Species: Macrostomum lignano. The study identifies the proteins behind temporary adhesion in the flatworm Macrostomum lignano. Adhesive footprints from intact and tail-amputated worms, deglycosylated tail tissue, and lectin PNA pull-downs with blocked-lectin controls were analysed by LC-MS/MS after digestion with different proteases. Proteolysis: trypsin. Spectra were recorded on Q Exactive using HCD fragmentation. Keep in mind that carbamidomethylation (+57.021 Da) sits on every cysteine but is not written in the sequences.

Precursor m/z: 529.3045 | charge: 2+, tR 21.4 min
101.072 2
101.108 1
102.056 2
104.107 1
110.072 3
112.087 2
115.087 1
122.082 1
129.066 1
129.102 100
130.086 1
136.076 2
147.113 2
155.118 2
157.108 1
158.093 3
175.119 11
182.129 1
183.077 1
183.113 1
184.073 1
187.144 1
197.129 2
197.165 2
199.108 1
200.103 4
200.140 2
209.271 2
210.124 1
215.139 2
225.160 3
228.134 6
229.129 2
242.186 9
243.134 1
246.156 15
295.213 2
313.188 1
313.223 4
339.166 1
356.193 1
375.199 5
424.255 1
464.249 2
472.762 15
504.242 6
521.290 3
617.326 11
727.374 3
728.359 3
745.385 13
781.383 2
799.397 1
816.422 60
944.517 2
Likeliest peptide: LKAQLEEAR [0.99]
Modified residues: none
Theoretical neutral mass: 1056.5928 Da
Bond coverage: 8 of 8
Order not shown by the fragments: none
Fragment assignments: 101.072 is imm. Q; 101.108 is imm. K; 102.056 is imm. E; 112.087 is imm. R-NH3; 157.108 is y1-H2O; 158.093 is y1-NH3; 175.119 is y1; 200.103 is int(AQ); 200.140 is int(KA); 215.139 is int(LE-CO); 225.160 is b2-NH3; 229.129 is y2-NH3; 242.186 is b2; 243.134 is int(LE); 246.156 is y2; 295.213 is b3-H2O; 313.188 is int(AQL); 313.223 is b3; 375.199 is y3; 424.255 is b4-NH3; 464.249 is y8-NH3++; 472.762 is y8++; 504.242 is y4; 617.326 is y5; 727.374 is y6-H2O; 728.359 is y6-NH3; 745.385 is y6; 799.397 is y7-NH3; 816.422 is y7; 944.517 is y8